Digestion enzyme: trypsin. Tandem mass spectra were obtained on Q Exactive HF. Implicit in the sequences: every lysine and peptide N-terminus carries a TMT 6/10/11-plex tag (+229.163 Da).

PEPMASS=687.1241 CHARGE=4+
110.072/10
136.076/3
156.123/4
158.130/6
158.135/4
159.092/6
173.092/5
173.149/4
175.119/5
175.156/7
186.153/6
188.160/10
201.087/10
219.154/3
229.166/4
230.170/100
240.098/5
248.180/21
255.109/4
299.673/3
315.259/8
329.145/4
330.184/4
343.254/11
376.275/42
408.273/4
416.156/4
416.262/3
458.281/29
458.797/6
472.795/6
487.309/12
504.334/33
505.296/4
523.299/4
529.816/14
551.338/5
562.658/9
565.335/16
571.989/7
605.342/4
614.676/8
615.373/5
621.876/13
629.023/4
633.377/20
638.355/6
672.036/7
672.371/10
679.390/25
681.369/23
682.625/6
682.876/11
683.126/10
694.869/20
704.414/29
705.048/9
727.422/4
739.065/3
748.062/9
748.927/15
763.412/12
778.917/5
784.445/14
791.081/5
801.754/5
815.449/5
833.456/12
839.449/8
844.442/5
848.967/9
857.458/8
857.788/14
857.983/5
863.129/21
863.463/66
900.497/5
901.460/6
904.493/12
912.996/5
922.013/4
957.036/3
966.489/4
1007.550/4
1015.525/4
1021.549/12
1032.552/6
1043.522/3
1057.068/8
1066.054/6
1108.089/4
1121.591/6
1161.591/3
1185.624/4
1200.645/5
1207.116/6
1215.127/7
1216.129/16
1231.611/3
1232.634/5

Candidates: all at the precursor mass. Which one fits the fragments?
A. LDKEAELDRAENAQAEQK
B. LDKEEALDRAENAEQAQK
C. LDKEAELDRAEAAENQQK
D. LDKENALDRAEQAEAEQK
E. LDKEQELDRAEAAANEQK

(D)
The b and y ions that match come to 19 for A, 13 for B, 13 for C, 34 for D and 15 for E.

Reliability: almost certain, 99%
Fragment ions:
230.170  whole tag
376.275  y1
504.334  y2
458.281  b2
704.414  y4
679.390  b8²⁺
681.369  b14³⁺
694.869  y10²⁺
633.377  y3
565.335  b6²⁺
748.927  b9-NH3²⁺
529.816  b5²⁺
784.445  b10-NH3²⁺
621.876  b7²⁺
763.412  y16³⁺
904.493  y6
833.456  y5
1021.549  b14²⁺
487.309  y2-NH3
682.876  p-NH3⁴⁺
343.254  b1
683.126  p-NH3⁴⁺+i
201.087  AE internal
848.967  b11-NH3²⁺
705.048  b15³⁺
748.062  b16³⁺
315.259  a1
614.676  b12³⁺
1057.068  b15²⁺
571.989  b11³⁺
472.795  b4²⁺
1032.552  y7
638.355  b13³⁺
901.460  y14²⁺
682.625  p-H2O⁴⁺
1121.591  b16²⁺
815.449  y5-H2O
801.754  y17³⁺
173.092  AE-CO internal
844.442  y13²⁺
912.996  b12-NH3²⁺
1232.634  y9
505.296  b9³⁺
1185.624  b17²⁺
408.273  b3²⁺
1015.525  y7-NH3
329.145  AEQ internal
957.036  b13²⁺
1161.591  y8